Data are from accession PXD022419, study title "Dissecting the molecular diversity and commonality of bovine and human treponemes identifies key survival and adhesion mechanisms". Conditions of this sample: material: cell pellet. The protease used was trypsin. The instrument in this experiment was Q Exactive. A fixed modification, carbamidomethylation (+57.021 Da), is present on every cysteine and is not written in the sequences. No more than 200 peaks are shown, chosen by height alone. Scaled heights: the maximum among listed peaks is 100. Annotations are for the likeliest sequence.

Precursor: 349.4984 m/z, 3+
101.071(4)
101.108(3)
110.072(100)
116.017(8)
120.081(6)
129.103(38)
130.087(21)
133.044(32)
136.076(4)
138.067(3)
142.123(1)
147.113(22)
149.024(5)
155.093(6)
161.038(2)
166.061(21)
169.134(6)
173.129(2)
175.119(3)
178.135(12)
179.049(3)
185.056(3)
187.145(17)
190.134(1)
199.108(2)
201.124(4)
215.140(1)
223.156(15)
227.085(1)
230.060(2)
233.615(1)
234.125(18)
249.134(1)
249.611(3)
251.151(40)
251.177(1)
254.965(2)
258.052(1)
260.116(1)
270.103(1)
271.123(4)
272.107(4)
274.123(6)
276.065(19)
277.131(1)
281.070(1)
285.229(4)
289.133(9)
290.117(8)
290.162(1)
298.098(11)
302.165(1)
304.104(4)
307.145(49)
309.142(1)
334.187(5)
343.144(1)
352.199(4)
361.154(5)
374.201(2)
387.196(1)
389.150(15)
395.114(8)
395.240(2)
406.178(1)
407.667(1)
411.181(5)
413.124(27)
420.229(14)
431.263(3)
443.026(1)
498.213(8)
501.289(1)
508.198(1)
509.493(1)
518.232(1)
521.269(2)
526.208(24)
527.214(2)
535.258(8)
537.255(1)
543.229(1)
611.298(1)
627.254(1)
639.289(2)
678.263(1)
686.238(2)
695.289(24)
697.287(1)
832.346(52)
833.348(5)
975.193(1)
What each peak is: 110.07 = immonium H | 832.35 = y6 | 307.15 = y2 | 251.15 = internal LH | 129.10 = y1-H2O | 133.04 = immonium C(cam) | 413.12 = internal HCD | 695.29 = y5 | 526.21 = internal LHCD | 147.11 = y1 | 130.09 = y1-NH3 | 276.07 = internal CD | 187.15 = a2 | 223.16 = internal LH-CO | 389.15 = internal CDI | 420.23 = y3 | 298.10 = internal HC | 289.13 = y2-H2O | 535.26 = y4 | 290.12 = y2-NH3 | 274.12 = internal IC | 833.35 = y6 M+1 | 411.18 = internal LHC | 334.19 = b3-H2O | 352.20 = b3 | 101.11 = immonium K | 527.21 = internal LHCD M+1 | 270.10 = internal HC-CO | 215.14 = b2 | 627.25 = b5 | 407.67 = y6-H2O++ | 678.26 = y5-NH3 | 518.23 = y4-NH3
Leading candidate: TLHCDICK
Estimated confidence: 99%
Calculated monoisotopic mass: 1045.4685 Da | Precursor mass error: +4.7 ppm | Matched intensity: 75% | Cleavages seen: 6 of 7 | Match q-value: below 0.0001 | Observed mass: 1045.473 Da | Order not fixed by the main ion series: T1-L2